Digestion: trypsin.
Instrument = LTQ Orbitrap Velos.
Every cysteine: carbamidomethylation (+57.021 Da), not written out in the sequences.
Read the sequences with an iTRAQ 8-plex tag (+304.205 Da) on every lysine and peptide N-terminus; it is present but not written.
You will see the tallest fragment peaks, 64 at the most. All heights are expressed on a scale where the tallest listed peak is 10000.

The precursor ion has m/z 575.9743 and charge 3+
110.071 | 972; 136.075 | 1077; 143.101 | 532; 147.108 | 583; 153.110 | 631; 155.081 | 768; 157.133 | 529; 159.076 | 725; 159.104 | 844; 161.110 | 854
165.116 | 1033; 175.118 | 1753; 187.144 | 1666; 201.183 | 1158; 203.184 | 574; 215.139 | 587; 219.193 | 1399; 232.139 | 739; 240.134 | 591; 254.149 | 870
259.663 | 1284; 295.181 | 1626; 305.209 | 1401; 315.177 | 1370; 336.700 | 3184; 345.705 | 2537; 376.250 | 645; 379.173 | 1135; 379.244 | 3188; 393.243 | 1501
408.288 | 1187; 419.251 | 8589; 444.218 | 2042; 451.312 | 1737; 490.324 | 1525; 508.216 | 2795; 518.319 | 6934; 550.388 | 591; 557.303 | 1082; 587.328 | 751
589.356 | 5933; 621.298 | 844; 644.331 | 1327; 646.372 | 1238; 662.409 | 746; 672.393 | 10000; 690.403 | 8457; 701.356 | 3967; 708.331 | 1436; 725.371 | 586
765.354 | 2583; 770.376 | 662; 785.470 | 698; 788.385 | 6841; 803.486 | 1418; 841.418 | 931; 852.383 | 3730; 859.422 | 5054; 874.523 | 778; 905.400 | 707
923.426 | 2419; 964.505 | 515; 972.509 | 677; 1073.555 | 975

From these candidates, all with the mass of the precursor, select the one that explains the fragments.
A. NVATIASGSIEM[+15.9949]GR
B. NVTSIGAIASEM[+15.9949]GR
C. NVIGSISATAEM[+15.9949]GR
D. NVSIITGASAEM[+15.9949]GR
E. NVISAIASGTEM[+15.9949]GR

Result: A, NVATIASGSIEM[+15.9949]GR. Matches among the b and y ions: 15 for A, 6 for B, 6 for C, 6 for D and 6 for E.

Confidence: secure, 99%
Matched peaks: int. AS (159.076), y1 (175.118), int. TI-CO (187.144), int. TI (215.139), y2 (232.139), intact tag (305.209), y3-CH4SO (315.177), y3 (379.173), b1 (419.251), y4-CH4SO (444.218), a2 (490.324), y4 (508.216), b2 (518.319), y5-CH4SO (557.303), b3 (589.356), y5 (621.298), y6-CH4SO (644.331), a4 (662.409), b4-H2O (672.393), b4 (690.403), y7-CH4SO (701.356), y6 (708.331), y7 (765.354), b5-H2O (785.470), y8-CH4SO (788.385), b5 (803.486), y8 (852.383), y9-CH4SO (859.422), b6 (874.523), y9-H2O (905.400), y9 (923.426), y10-CH4SO (972.509), y11-CH4SO (1073.555)